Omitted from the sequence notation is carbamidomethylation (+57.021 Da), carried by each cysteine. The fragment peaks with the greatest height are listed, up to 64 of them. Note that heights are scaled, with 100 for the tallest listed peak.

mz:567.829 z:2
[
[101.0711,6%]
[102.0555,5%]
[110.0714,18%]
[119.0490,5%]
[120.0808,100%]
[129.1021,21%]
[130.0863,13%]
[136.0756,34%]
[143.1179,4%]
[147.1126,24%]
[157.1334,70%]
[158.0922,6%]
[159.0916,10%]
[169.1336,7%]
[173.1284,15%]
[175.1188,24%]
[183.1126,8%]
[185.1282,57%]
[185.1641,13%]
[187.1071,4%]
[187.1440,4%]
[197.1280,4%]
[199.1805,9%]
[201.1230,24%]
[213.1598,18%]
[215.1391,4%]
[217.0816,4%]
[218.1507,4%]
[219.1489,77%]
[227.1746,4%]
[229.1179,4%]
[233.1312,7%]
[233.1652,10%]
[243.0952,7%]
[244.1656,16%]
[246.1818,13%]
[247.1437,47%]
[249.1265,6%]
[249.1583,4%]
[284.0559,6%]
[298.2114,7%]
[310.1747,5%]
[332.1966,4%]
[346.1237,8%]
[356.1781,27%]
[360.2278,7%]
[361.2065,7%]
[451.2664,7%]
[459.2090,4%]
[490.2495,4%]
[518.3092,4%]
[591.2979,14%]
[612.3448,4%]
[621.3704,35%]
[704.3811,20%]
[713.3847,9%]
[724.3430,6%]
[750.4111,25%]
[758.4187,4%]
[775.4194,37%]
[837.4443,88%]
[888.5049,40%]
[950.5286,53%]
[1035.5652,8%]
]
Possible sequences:
1) ALLSEGIYLR (probable)
Modifications: none
Formula: C52H87N13O15
Calculated mass: 1133.6445 Da
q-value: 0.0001
From protein: Small ribosomal subunit protein mS23 (mrps23, E9QDB6)
Residues: 126-135
Taxon: Danio rerio
Measured neutral mass: 1133.643 Da
Order not fixed by the main ion series: A1-L2, G6-I7, Y8-L9
Ion assignments:
m/z 102.0555: Imm-E
m/z 136.0756: Imm-Y
m/z 157.1334: a2
m/z 158.0922: y1-17
m/z 175.1188: y1
m/z 185.1282: b2
m/z 298.2114: b3
m/z 451.2664: y3
m/z 621.3704: y5
m/z 750.4111: y6
m/z 837.4443: y7
m/z 950.5286: y8
Likely interfering peptide: VFLALTEDVK/2 at m/z 567.82, with y1 147.1126, y2 246.1818, b2 247.1437, b3 360.2278, y3 361.2065, y4 490.2495, y5 591.2979, y6 704.3811, y7 775.4194, y8 888.5049, y9 1035.5652

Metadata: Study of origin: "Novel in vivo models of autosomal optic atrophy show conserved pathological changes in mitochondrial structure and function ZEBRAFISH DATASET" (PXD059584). Species sampled: Danio rerio. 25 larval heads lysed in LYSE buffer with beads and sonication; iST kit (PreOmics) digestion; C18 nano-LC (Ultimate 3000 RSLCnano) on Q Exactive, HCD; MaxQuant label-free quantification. Recorded for this sample: material: larval heads. The digesting enzyme was trypsin. Tandem mass spectra were obtained on Q Exactive. The software merged each recognised isotope cluster into one peak at charge 1.